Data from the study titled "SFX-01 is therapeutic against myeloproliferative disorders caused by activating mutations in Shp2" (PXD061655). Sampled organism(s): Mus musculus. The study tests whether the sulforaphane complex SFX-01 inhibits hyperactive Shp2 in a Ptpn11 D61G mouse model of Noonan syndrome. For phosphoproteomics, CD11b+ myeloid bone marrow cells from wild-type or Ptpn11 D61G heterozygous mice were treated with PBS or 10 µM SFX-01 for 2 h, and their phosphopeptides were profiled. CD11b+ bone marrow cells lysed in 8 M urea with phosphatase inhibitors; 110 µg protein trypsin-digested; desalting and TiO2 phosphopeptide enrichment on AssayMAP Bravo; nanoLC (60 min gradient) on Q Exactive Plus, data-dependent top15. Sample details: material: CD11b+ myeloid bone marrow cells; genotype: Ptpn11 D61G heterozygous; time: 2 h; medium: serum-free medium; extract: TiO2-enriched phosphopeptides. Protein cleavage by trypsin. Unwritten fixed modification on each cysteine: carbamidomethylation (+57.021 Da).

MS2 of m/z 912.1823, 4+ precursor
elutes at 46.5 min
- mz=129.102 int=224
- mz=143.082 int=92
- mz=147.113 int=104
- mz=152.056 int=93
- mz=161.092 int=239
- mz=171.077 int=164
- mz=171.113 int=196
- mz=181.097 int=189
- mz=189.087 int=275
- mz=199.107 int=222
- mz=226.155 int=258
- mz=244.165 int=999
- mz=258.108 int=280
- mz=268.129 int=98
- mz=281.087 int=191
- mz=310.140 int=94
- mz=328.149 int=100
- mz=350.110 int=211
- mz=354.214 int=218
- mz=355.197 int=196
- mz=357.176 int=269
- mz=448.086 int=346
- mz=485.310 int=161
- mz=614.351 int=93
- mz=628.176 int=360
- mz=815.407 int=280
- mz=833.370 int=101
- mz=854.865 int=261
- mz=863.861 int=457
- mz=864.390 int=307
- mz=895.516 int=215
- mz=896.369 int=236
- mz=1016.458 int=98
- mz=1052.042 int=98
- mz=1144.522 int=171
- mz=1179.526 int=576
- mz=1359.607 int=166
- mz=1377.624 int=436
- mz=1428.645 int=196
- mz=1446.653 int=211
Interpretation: TSSVVEEHFQGSASPTEAATPAAGDRS(ph)PALEIQPK (85%)
Modified residues: phosphorylation on S27
Chemical formula: C152H242N43O59P
Precursor error: +0.1 ppm
Backbone bonds with an ion: 11 of 34
Protein: Zinc finger ZZ-type and EF-hand domain-containing protein 1 (Zzef1, Q5SSH7)
Residues: 1462-1496
Organism: Mus musculus
Precursor neutral mass: 3644.700 Da
Residues the ladder does not order: T1-S2, S3-F9, G11-A13, P15-T20, P21-S27, P28-L30, I32-Q33
Labelled peaks:
- mz=129.102 int=224 (y1-H2O)
- mz=143.082 int=92 (internal-AA)
- mz=147.113 int=104 (y1)
- mz=152.056 int=93 (?)
- mz=161.092 int=239 (a2)
- mz=171.077 int=164 (b2-H2O)
- mz=171.113 int=196 (internal-PT-CO)
- mz=181.097 int=189 (internal-PT-H2O)
- mz=189.087 int=275 (b2)
- mz=199.107 int=222 (internal-PT)
- mz=226.155 int=258 (y2-H2O)
- mz=244.165 int=999 (y2)
- mz=258.108 int=280 (b3-H2O)
- mz=268.129 int=98 (?)
- mz=281.087 int=191 (?)
- mz=310.140 int=94 (internal-PTE-H2O)
- mz=328.149 int=100 (internal-PTE)
- mz=350.110 int=211 (?)
- mz=354.214 int=218 (y3-H2O)
- mz=355.197 int=196 (y3-NH3)
- mz=357.176 int=269 (b4-H2O)
- mz=448.086 int=346 (?)
- mz=485.310 int=161 (y4)
- mz=614.351 int=93 (y5)
- mz=628.176 int=360 (?)
- mz=815.407 int=280 (y15^2)
- mz=833.370 int=101 (?)
- mz=854.865 int=261 (?)
- mz=863.861 int=457 (?)
- mz=864.390 int=307 (?)
- mz=895.516 int=215 (y8)
- mz=896.369 int=236 (?)
- mz=1016.458 int=98 (b9)
- mz=1052.042 int=98 (?)
- mz=1144.522 int=171 (b10)
- mz=1179.526 int=576 (?)
- mz=1359.607 int=166 (b13)
- mz=1377.624 int=436 (?)
- mz=1428.645 int=196 (b14-H2O)
- mz=1446.653 int=211 (b14)